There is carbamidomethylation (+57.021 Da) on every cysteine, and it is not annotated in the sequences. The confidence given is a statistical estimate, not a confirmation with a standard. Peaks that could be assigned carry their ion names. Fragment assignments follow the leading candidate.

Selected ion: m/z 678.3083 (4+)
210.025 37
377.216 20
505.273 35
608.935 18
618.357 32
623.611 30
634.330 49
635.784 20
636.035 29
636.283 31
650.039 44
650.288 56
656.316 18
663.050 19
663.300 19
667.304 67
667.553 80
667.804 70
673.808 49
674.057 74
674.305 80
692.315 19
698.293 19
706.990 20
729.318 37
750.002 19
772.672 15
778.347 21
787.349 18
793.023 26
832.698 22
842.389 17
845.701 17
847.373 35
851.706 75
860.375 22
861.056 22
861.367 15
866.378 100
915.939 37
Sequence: not identified
Observed mass: 2709.204 Da

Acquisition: Organisms in this study: Homo sapiens and Mus musculus. Digestion of the proteins employed trypsin. Source instrument: Q Exactive.